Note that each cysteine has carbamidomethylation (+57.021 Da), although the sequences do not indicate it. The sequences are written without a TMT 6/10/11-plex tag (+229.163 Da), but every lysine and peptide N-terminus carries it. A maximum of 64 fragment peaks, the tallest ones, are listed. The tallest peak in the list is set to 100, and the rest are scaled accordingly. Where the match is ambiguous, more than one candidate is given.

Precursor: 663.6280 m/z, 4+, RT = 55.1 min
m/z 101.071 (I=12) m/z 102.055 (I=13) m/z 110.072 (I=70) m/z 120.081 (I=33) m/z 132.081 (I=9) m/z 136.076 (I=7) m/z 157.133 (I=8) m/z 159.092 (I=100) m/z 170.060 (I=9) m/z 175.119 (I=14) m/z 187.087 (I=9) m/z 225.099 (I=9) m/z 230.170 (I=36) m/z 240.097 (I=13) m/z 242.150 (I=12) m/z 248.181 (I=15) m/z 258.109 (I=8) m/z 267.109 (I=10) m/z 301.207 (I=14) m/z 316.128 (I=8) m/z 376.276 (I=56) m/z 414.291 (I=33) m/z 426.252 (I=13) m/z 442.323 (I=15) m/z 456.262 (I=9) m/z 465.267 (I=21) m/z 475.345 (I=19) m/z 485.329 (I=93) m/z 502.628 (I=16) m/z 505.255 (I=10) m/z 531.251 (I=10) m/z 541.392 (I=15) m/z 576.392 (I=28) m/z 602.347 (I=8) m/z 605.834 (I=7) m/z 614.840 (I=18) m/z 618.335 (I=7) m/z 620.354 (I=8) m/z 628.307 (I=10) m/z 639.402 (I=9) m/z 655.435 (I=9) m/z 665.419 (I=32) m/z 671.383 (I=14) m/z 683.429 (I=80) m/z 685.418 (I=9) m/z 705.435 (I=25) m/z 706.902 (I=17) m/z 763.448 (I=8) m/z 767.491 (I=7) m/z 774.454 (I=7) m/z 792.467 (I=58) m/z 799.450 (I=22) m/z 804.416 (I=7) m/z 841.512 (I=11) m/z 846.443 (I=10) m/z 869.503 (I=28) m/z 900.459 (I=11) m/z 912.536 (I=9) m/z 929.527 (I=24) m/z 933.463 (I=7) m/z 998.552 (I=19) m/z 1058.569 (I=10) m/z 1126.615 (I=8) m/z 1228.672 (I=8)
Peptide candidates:
- ALAPTWEQLALGLEHSETVK (0.99)
Modifications: only the fixed ones
Formula: C115[13C]8H197N27[15N]2O35
Calculated monoisotopic mass: 2650.4736 Da
Explained intensity: 76%
Cleavages seen: 17 of 19
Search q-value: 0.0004
Order taken from the database: P4-T5, G12-L13
Fragment annotation: 376.276 (y1), 475.345 (y2), 576.392 (y3), 705.435 (y4), 792.467 (y5), 929.527 (y6), 465.267 (y6(2+)), 1058.569 (y7), 1228.672 (y9), 614.840 (y9(2+)), 671.383 (y10(2+)), 706.902 (y11(2+)), 763.448 (y12(2+)), 301.207 (b1), 414.291 (b2), 485.329 (b3), 683.429 (b5), 869.503 (b6), 998.552 (b7), 1126.615 (b8), 774.454 (y5-18), 456.262 (y6-18(2+)), 605.834 (y9-18(2+)), 665.419 (b5-18), 655.435 (a5), 841.512 (a6), 225.099 (internal HS), 240.097 (internal EQ-18), 242.150 (internal QL), 258.109 (internal EQ), 267.109 (internal EH), 316.128 (internal WE), 101.071 (imm Q), 102.055 (imm E), 110.072 (imm H), 159.092 (imm W), 230.170 (cleaved tag)

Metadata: Species sampled: Homo sapiens. Conditions of this sample: run type: fraction series; material: synovial tissue; mixed groups: rheumatoid arthritis pools and osteoarthritis pools; extract: high pH reversed-phase peptide fraction. Enzymatic digestion was performed using trypsin. Acquisition details: instrument Q Exactive, fragmentation HCD.